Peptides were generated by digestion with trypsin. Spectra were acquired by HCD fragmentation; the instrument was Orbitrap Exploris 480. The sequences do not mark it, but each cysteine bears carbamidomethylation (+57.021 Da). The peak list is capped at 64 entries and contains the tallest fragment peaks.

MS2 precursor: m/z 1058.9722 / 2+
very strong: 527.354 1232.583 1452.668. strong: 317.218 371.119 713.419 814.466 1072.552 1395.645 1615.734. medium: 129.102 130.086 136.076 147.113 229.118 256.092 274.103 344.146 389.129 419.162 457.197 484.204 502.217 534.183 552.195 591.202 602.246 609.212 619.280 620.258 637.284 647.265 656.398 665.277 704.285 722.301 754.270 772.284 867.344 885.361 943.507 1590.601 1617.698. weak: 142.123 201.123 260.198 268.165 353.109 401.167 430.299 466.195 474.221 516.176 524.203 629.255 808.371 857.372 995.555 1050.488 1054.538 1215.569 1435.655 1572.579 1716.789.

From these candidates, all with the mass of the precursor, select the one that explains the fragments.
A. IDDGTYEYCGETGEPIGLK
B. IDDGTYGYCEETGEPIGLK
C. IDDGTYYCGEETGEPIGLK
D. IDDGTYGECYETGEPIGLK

(B)

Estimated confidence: 99%
Interpreted peaks:
147.113 y1
260.198 y2
317.218 y3
430.299 y4
527.354 y5
656.398 y6
713.419 y7
814.466 y8
943.507 y9
1072.552 y10
1232.583 y11
1395.645 y12
1452.668 y13
1615.734 y14
808.371 y14(2+)
1716.789 y15
229.118 b2
344.146 b3
401.167 b4
502.217 b5
665.277 b6
722.301 b7
885.361 b8
1590.601 b14
129.102 y1-18
130.086 y1-17
1054.538 y10-18
1215.569 y11-17
1435.655 y13-17
484.204 b5-18
647.265 b6-18
704.285 b7-18
867.344 b8-18
1572.579 b14-18
201.123 a2
474.221 a5
637.284 a6
857.372 a8
256.092 int. DGT-18
268.165 int. PIG
274.103 int. DGT
389.129 int. DDGT
136.076 immonium Y